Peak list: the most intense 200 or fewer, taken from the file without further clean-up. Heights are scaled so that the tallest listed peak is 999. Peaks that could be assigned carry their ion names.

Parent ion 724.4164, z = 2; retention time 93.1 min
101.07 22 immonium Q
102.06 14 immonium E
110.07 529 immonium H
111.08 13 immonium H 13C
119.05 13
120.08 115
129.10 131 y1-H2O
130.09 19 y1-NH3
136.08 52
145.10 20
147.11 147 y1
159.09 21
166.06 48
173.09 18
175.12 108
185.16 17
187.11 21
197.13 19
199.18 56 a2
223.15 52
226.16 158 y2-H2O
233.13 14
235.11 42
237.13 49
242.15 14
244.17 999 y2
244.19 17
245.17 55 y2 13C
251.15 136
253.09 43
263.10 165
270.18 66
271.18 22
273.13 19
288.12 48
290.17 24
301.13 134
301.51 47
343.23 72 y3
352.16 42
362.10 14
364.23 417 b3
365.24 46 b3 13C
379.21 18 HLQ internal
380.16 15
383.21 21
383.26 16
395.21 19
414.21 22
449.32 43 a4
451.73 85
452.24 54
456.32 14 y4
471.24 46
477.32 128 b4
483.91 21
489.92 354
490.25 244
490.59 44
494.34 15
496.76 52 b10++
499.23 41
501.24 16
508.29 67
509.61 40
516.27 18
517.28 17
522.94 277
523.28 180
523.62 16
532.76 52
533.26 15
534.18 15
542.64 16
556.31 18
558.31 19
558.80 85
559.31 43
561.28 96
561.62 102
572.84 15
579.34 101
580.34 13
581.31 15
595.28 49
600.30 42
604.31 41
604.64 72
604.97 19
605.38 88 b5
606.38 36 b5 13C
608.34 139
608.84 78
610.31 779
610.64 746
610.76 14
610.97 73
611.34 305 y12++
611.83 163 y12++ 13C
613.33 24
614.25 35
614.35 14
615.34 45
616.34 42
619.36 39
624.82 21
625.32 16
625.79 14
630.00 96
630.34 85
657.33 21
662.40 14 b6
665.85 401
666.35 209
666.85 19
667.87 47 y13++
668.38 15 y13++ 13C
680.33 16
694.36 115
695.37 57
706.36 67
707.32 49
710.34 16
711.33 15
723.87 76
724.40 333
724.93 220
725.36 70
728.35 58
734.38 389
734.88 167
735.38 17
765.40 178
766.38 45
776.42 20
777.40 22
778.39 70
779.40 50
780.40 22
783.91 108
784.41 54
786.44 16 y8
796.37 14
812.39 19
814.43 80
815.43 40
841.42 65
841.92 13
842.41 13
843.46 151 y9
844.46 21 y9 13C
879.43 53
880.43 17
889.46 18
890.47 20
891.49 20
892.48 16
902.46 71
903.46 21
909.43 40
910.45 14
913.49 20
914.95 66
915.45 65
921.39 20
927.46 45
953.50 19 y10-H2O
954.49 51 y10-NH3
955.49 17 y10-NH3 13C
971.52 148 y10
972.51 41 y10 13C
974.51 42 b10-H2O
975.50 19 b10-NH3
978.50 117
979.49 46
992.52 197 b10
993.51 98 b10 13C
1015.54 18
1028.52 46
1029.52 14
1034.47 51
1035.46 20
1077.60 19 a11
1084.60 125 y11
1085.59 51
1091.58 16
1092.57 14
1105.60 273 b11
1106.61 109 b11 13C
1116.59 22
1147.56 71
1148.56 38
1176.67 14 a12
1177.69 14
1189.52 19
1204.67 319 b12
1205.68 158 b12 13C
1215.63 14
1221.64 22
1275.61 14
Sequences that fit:
- ILHLQGGGSEIVPK [almost certain]
Modified residues: none
Elemental formula: C65H110N18O19
Theoretical neutral mass: 1446.8195 Da
Precursor mass error: -0.8 ppm
Share of listed intensity explained: 34%
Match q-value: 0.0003
Order not shown by the fragments: G7-E10

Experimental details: The peptides come from proteins digested with trypsin. The mass spectrometer used was Q Exactive, with HCD as the fragmentation method.